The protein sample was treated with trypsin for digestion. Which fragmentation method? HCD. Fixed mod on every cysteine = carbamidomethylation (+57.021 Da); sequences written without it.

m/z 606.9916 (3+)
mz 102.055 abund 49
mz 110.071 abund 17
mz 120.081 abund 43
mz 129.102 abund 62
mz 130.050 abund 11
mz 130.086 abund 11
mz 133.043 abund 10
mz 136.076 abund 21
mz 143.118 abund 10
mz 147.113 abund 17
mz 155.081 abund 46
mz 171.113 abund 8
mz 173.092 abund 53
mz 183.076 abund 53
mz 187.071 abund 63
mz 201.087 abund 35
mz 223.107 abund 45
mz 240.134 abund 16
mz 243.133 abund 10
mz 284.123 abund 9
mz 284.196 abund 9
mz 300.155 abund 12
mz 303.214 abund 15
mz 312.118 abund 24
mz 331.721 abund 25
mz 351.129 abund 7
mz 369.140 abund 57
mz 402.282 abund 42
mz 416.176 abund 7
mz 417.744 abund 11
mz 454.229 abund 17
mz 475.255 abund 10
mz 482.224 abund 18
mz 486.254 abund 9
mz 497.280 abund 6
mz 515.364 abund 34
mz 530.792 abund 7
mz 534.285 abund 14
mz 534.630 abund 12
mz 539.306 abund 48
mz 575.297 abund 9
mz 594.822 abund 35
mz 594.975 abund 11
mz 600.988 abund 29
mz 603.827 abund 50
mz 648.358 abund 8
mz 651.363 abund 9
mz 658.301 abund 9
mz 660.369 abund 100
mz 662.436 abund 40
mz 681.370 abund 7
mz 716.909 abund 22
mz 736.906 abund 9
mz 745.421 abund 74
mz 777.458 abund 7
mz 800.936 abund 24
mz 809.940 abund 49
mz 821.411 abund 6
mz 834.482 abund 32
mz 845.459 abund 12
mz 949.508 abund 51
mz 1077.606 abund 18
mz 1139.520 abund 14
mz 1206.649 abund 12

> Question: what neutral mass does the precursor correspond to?
It comes to 1817.953 Da, via (m/z − 1.00728) × 3.

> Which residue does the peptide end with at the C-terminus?
The residue is lysine (K).

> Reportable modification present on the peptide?
The answer is no.

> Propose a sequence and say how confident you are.
EAEGLLEKDGDFLVRK
Est. probability: 0.99

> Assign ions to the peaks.
y1	147.113
y2	303.214
y3	402.282
y4	515.364
y5	662.436
y5^2	331.721
y6	777.458
y7	834.482
y7^2	417.744
y8	949.508
y8^2	475.255
y9	1077.606
y9^2	539.306
y10	1206.649
y10^2	603.827
y11^2	660.369
y12^2	716.909
y13^2	745.421
y13^3	497.280
y14^2	809.940
y15^2	845.459
b2	201.087
y1-18	129.102
y1-17	130.086
y9-17^2	530.792
y10-18^2	594.822
y11-18^2	651.363
y13-17^2	736.906
y14-18^2	800.936
b2-18	183.076
b3-18	312.118
b4-18	369.140
b5-18	482.224
b11-18	1139.520
a1	102.055
a2	173.092
parent-18^3	600.988
int. GL-28	143.118
int. GL	171.113
int. EG	187.071
int. LE	243.133
int. GLL	284.196
int. EGL	300.155
int. KDGD	416.176
int. LEKD	486.254
F immonium	120.081